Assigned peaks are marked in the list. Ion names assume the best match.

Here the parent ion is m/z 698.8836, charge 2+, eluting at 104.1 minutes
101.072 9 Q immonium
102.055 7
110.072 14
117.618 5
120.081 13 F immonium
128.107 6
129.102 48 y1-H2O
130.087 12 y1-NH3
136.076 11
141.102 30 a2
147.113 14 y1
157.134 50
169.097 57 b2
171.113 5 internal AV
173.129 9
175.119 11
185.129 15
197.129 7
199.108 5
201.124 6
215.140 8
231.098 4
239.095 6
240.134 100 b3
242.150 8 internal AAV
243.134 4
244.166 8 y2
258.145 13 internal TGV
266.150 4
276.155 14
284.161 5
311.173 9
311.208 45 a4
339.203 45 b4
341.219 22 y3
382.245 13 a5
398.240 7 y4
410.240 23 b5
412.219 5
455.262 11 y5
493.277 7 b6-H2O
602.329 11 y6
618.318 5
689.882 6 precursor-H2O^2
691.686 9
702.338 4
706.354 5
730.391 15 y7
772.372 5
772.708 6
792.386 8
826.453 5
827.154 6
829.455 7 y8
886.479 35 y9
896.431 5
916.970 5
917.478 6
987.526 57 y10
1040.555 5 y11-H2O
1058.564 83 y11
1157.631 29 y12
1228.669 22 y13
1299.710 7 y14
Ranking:
  PAAVATGVQFGGPPK - 99%
Modifications: none
Precursor mass error: +1.1 ppm
Bond coverage: 14 of 14
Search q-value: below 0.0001
From protein: Nucleolar complex protein 1 (Noc1, Q9VTE6)
Location: 2-16
Neutral mass: 1395.753 Da
Residues the ladder does not order: none

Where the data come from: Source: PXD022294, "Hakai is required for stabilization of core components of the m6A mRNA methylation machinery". The analysed material came from Drosophila melanogaster. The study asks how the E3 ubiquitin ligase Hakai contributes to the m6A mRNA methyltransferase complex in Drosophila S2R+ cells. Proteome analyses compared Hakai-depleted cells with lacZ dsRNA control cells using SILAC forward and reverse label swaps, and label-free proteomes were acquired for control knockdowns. Sample details: strain: S2R+; material: cells; genotype: control knockdown (lacZ dsRNA). The proteins underwent trypsin digestion. The instrument was Q Exactive Plus, and the fragmentation method was HCD.